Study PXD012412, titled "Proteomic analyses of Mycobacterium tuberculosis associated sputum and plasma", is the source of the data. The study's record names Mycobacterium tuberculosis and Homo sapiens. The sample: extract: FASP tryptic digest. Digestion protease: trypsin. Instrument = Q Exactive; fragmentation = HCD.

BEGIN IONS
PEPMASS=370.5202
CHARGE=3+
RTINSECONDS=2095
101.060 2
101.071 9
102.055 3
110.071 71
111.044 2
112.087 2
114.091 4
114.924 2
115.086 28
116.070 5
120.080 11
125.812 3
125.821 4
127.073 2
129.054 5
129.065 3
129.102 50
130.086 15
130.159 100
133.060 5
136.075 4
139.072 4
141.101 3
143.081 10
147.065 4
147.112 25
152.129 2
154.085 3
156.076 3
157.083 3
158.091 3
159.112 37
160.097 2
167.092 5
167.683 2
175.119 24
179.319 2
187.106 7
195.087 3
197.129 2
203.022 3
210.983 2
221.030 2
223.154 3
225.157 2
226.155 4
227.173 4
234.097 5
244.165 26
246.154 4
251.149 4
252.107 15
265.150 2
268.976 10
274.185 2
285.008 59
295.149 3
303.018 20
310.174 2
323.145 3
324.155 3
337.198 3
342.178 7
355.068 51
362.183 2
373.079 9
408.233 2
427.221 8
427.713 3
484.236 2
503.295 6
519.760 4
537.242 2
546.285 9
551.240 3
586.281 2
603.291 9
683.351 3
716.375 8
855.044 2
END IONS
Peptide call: AAGGHLCQQPK - firm
Modifications: none
Precursor error: -5.4 ppm
Explained intensity: 36%
Protein match: Mucin-5B (MUC5B, Q9HC84)
Position in protein: 1535-1545
Peaks accounted for: 147.112 is y(1), 244.165 is y(2), 603.291 is y(5), 716.375 is y(6), 427.221 is y(7)++, 519.760 is y(10)++, 143.081 is b(2), 129.102 is y(1)-H2O, 130.086 is y(1)-NH3, 226.155 is y(2)-H2O, 115.086 is a(2), 252.107 is internal GGH, 323.145 is internal AGGH, 101.071 is Imm-Q, 110.071 is Imm-H